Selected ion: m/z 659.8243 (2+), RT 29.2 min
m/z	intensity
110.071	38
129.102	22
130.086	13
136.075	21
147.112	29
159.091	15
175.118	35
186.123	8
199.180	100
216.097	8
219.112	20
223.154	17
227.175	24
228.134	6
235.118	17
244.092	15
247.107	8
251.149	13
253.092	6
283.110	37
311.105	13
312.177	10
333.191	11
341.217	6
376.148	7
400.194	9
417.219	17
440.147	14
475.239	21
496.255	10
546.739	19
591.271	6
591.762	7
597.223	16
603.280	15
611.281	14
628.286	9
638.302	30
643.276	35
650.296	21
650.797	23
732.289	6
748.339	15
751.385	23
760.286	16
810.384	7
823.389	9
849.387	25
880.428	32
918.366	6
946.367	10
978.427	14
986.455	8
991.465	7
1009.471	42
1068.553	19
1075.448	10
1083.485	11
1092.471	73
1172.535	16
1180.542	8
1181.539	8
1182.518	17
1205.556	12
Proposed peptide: IINETHDYWK
Estimated confidence: 0.99
PTMs: none
Calculated monoisotopic mass: 1317.6354 Da
Bonds covered: 9 of 9
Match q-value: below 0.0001
Fragment assignments: 110.071 Imm-H; 129.102 y1-H2O; 130.086 y1-NH3; 136.075 Imm-Y; 147.112 y1; 159.091 Imm-W; 199.180 a2; 216.097 internal NE-CO; 227.175 b2; 228.134 internal IN; 244.092 internal NE; 253.092 internal HD; 333.191 y2; 341.217 b3; 496.255 y3; 546.739 y8^2+; 603.280 y9^2+; 611.281 y4; 748.339 y5; 823.389 b7; 849.387 y6; 978.427 y7; 986.455 b8; 1075.448 y8-NH3; 1092.471 y8; 1172.535 b9; 1205.556 y9
Another precursor seems to contribute: M(+15.99)YEELYYHR/2 at m/z 660.29, with 175.118 y1; 311.105 b2; 312.177 y2; 440.147 b3; 475.239 y3; 638.302 y4; 751.385 y5; 880.428 y6; 1009.471 y7

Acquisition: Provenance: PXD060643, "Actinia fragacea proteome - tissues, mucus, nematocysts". Organism(s): Actinia fragacea. Sample details: material: nematocysts; extract: SDT buffer protein extract, trypsin digest. Peptides were generated by digestion with trypsin. The data come from Q Exactive HF.